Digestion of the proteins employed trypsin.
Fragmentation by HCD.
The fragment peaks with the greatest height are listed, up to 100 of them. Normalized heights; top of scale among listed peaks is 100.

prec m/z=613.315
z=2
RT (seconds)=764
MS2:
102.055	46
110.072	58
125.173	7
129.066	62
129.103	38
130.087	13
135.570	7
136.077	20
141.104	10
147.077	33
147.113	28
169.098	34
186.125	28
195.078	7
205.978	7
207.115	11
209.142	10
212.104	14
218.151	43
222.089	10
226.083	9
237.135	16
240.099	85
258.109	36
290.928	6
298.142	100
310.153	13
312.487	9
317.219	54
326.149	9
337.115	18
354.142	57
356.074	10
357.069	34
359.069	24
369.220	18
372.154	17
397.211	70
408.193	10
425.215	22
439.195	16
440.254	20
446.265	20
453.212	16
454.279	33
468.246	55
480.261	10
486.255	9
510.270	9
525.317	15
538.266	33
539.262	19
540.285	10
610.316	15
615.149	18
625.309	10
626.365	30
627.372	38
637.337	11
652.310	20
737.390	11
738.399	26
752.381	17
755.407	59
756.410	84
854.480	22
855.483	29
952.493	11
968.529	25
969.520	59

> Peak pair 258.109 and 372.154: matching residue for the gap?
The separation is 114.045, consistent with asparagine (N) at residue mass 114.043.

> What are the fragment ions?
y1	147.113
y2	218.151
y3	317.219
y4	454.279
y5	525.317
y6	626.365
y7	755.407
y8	854.480
y9	968.529
b2	258.109
b3	372.154
y1-H2O	129.103
y1-NH3	130.087
y7-H2O	737.390
y10-NH3^2	540.285
b2-H2O	240.099
b3-H2O	354.142
b4-H2O	453.212
a1	102.055
int TAH	310.153
int ETAH	439.195
immonium H	110.072

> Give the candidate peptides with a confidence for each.
EQNVETAHVAK
P(correct): 99%

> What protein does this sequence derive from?
ATP synthase subunit H, mitochondrial (ATP14, Q12349), residues 87 to 97.

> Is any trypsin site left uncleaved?
Missed cleavages: none.

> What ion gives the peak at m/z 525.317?
Ion: y5. m/z: 525.317. Corresponds to the last 5 residues (AHVAK), charge 1+.